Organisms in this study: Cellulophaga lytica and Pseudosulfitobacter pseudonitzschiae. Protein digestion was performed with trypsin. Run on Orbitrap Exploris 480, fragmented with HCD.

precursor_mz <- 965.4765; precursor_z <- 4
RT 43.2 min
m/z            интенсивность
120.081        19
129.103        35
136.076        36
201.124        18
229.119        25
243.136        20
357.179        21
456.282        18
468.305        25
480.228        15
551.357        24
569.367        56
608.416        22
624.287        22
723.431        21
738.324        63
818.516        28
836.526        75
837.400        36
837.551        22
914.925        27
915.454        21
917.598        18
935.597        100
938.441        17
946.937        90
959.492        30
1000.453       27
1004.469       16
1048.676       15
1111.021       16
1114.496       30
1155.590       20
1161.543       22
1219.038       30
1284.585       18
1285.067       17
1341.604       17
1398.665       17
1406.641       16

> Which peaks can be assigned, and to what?
480.23 [y3 +WM[Oxidation]K]; 624.29 [y5 +GS]; 738.32 [y6 +N]; 837.40 [y7 +V]; 1000.45 [y8 +Y]; 1114.50 [y9 +N]; 946.94 [y15++]; 1111.02 [y18++ +NVD]; 1161.54 [y19++ +T]; 1219.04 [y20++ +D]; 1284.59 [y21++ +M]; 1341.60 [y22++ +N]; 229.12 [b2 +EV]; 456.28 [b4 +VK]; 569.37 [b5 +I]; 723.43 [b7 +PG]; 836.53 [b8 +I]; 935.60 [b9 +V]; 468.31 [b9++]; 1048.68 [b10 +L]; 129.10 [y1-H2O]; 1406.64 [y11-H2O]; 938.44 [y15-NH3++]; 551.36 [b5-H2O]; 818.52 [b8-H2O]; 917.60 [b9-H2O]; 201.12 [a2]; 243.14 [int(LE)]; 357.18 [int(LEN)]; 120.08 [immonium F]; 136.08 [immonium Y]

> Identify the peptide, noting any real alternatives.
EVVKIPGIVLENMDTNVDPKQDFYNYVNGSWM[Oxidation]K - 0.98

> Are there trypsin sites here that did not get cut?
2: after K4 and K20.

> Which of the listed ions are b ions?
b2, b4, b5, b7, b8, b9 and b10.

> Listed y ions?
y3, y5, y6, y7, y8, y9, y15, y18, y19, y20, y21 and y22.

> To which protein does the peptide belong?
Endothelin-converting enzyme 1 (Celly_1578, F0RA58, Cellulophaga lytica), residues 38 to 70.